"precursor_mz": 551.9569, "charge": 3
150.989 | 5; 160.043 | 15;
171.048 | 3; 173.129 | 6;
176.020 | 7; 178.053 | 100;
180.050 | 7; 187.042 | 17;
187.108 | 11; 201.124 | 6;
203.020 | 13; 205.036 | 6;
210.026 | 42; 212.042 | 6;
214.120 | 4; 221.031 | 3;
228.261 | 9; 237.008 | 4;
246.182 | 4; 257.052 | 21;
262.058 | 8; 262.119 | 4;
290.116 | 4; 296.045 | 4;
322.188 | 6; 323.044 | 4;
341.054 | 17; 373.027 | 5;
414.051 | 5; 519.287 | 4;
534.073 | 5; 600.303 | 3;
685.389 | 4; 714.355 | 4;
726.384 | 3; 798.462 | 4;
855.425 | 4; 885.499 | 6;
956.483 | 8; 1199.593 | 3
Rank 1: VNQIGSVTESINAH[Carbamidomethyl]K
P(correct): 35%
Close rivals: none close
Annotated peaks: 214.120 b2 | 600.303 y11 2+ | 726.384 y6 | 855.425 y7 | 956.483 y8 | 1199.593 y11

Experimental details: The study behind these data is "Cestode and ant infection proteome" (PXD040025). Biological source: Temnothorax nylanderi. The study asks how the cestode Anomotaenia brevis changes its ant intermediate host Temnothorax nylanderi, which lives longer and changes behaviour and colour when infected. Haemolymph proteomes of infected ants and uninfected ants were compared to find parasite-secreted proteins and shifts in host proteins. Digestion enzyme: trypsin. The fragmentation method was HCD, and the measurements were made on Q Exactive HF.